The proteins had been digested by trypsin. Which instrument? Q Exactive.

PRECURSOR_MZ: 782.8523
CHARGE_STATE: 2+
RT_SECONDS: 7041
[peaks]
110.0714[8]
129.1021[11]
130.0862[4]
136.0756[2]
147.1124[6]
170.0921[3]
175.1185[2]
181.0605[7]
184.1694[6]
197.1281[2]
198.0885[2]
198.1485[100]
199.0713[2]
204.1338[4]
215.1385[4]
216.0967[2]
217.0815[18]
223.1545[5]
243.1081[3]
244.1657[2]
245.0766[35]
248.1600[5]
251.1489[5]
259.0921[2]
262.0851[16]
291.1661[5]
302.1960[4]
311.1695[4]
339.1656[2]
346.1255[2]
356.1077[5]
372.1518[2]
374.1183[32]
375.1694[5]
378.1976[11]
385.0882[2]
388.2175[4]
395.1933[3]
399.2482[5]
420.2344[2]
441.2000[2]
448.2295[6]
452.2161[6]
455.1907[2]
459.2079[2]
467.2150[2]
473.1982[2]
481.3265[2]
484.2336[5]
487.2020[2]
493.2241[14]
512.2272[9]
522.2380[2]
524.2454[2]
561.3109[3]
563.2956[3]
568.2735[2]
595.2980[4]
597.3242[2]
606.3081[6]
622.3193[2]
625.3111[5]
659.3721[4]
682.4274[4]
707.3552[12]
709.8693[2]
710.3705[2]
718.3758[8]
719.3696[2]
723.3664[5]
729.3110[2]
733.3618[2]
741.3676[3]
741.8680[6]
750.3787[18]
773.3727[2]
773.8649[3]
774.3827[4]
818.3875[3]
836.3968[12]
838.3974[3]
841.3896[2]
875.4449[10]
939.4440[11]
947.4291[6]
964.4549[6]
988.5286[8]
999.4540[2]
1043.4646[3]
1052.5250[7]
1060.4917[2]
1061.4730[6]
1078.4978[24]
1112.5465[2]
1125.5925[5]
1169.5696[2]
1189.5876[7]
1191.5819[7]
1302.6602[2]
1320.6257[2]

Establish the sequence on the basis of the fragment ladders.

Neutral precursor mass: 1563.690 Da, from m/z 782.8523 at charge 2+.

The y ladder begins at 19.018 (water plus a proton) and is read from the C-terminus:
y1 147.1124: +128.0946 = K
y2 204.1338: +57.0214 = G
y3 291.1661: +87.0323 = S
y4 378.1976: +87.0315 = S
y5 493.2241: +115.0265 = D
y6 606.3081: +113.0840 = L/I
y7 707.3552: +101.0471 = T
y8 836.3968: +129.0416 = E
y9 964.4549: +128.0581 = Q
y10 1078.4978: +114.0429 = N
y11 1191.5819: +113.0841 = L/I
y12 1320.6257: +129.0438 = E
Interval from the last y ion to the full peptide (MH+): 244.07 = a gap that could be D + E, or M(+15.99) + P

b series | from N-terminus | start H+ (1.007):
b2 245.0766: +244.0693 = a gap that could be D + E, or M(+15.99) + P
b3 374.1183: +129.0417 = E
b4 487.2020: +113.0837 = L/I

Sequence with mass gaps: [244.0693]ELNQETLDSSGK. Mass does not tell L from I, so L stands for either.

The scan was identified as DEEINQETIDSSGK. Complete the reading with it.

- DE: calculated 244.070, observed 244.0693
Calculated mass 1563.690 Da; observed 1563.690 Da.

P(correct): 0.99
Interpreted peaks: 147.1124: y1, 204.1338: y2, 291.1661: y3, 378.1976: y4, 493.2241: y5, 606.3081: y6, 707.3552: y7, 836.3968: y8, 964.4549: y9, 1078.4978: y10, 1191.5819: y11, 1320.6257: y12, 245.0766: b2, 374.1183: b3, 487.2020: b4, 129.1021: y1-H2O, 130.0862: y1-NH3, 818.3875: y8-H2O, 947.4291: y9-NH3, 1060.4917: y10-H2O, 1061.4730: y10-NH3, 356.1077: b3-H2O, 217.0815: a2, 346.1255: a3, 459.2079: a4, 372.1518: int NQE, 473.1982: int NQET
Likely co-fragmented peptide: NM[Oxidation]LHITDTGIGM[Oxidation]TK (2+, m/z 782.38): 248.1600: y2, 262.0851: b2, 375.1694: b3, 395.1933: y3, 452.2161: y4, 512.2272: b4, 622.3193: y6, 625.3111: b5, 723.3664: y7, 838.3974: y8, 841.3896: b7, 939.4440: y9, 999.4540: b9, 1052.5250: y10, 1189.5876: y11